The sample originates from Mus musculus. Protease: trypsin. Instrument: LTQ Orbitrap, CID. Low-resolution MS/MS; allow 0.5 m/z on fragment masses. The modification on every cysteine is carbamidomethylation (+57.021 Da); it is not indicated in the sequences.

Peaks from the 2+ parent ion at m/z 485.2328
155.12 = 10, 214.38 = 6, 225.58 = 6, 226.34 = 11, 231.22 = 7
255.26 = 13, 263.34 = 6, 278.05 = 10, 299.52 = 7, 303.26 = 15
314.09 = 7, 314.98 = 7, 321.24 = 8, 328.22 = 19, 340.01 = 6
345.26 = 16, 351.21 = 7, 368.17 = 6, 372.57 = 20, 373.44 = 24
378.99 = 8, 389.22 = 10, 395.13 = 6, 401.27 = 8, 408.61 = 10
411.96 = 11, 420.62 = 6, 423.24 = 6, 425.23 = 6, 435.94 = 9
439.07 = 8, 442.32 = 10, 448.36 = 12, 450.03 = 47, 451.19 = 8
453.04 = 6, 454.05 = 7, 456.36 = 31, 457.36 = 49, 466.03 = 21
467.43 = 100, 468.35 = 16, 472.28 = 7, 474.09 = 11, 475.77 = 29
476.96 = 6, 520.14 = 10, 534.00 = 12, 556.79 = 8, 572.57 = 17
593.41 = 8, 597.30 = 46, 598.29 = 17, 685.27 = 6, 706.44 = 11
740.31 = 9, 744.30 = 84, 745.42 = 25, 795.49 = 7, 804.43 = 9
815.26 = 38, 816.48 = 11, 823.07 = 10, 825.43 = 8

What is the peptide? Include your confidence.
GPAFM(ox)FGAR (99%)

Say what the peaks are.
y3 (303.26), y4 (450.03), y5 (597.30), y6 (744.30), y7 (815.26), b2 (155.12), b5 (520.14), b8 (795.49), b7-H2O (706.44), y4+i (451.19), y5+i (598.29), y6+i (745.42)